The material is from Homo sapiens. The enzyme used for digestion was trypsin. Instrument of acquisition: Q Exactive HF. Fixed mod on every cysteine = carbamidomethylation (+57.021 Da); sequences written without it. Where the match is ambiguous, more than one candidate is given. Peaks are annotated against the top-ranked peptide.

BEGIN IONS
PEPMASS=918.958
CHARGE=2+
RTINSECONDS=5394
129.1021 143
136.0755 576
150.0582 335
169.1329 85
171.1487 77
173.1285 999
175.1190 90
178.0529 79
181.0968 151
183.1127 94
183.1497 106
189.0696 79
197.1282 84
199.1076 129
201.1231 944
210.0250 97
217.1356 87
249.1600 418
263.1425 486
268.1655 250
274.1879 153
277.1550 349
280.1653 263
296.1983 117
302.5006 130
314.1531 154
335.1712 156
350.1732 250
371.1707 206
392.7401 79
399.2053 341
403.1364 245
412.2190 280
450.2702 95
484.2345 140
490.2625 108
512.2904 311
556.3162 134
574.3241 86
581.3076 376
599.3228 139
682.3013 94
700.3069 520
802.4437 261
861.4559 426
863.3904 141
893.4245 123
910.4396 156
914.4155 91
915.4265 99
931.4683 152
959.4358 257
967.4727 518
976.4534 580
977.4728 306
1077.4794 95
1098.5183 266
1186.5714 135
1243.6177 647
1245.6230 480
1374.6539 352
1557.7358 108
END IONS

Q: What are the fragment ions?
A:
| m/z | ion |
|---|---|
| 136.08 | Imm-Y |
| 150.06 | y1 |
| 249.16 | a2 |
| 263.14 | y2 |
| 268.17 | int(PLG) |
| 277.16 | b2 |
| 350.17 | y3 |
| 399.21 | int(PLGM) |
| 403.14 | int(NCQ) |
| 412.22 | int(PTVN) |
| 512.29 | int(PLGMI) |
| 556.32 | b5-H2O |
| 574.32 | b5 |
| 599.32 | int(PLGMIS) |
| 700.31 | int(PTVNCQ) |
| 861.46 | y8 |
| 910.44 | parent-NH3++ |
| 959.44 | b8-NH3 |
| 976.45 | b8 |
| 1243.62 | b11 |
| 1374.65 | b12 |
| 1557.74 | b14-NH3 |

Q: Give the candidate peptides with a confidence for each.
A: IYPTVNCQPLGMISLM
ID confidence: confident

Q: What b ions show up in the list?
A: b2, b5, b8, b11 and b12.